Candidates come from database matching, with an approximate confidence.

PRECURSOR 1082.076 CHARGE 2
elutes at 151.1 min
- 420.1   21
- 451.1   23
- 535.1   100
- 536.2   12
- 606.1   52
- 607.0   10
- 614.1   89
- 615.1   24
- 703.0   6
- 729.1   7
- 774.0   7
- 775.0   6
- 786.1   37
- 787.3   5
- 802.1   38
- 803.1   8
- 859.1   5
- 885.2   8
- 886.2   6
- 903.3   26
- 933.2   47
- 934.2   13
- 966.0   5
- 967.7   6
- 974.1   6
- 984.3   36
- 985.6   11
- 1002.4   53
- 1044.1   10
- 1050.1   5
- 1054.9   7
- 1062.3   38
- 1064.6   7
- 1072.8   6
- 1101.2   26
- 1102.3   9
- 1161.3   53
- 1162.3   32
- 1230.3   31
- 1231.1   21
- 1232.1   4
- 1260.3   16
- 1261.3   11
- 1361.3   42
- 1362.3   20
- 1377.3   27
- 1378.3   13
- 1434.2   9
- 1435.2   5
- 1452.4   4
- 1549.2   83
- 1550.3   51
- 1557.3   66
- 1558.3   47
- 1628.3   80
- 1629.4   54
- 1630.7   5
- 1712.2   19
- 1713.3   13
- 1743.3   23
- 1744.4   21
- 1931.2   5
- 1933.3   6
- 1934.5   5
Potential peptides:
1. (+304.21)-DDAPVTVVEFGDYK(+304.21) (99%)
PTMs: a TMTpro tag on the N-terminus and a TMTpro tag on K14
Bonds covered: 13 of 13
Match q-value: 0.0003
Measured neutral mass: 2162.137 Da
Marked peaks:
- y1, 451.1
- y2, 614.1
- y3, 729.1
- y4, 786.1
- y5, 933.2
- y6, 1062.3
- y7, 1161.3
- y8, 1260.3
- y9, 1361.3
- b1, 420.1
- b2, 535.1
- b3, 606.1
- b4, 703.0
- b5, 802.1
- b6, 903.3
- b7, 1002.4
- b8, 1101.2
- b9, 1230.3
- b10, 1377.3
- y6-H2O, 1044.1
- b6-H2O, 885.2
- b7-H2O, 984.3
- precursor-H2O++, 1072.8
- b2 13C, 536.2
- b3 13C, 607.0
- y2 13C, 615.1
- y4 13C, 787.3
- b5 13C, 803.1
- y5 13C, 934.2
- b8 13C, 1102.3
- y7 13C, 1162.3
- b9 13C, 1231.1
- y8 13C, 1261.3
- y9 13C, 1362.3
- b10 13C, 1378.3

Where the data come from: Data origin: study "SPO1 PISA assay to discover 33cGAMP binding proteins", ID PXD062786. Sample: Bacillus phage SPO1. Conditions of this sample: material: phage-infected cell lysate; extract: soluble protein after heat treatment (PISA); multiplexed conditions: buffer control, 3′3′-cGAMP 200 µM, 3′3′-cGG 200 µM; heat gradient 48–58 °C. The sample was digested using trypsin. Measured on Orbitrap Eclipse (CID). Fragment tolerance: 0.5 m/z.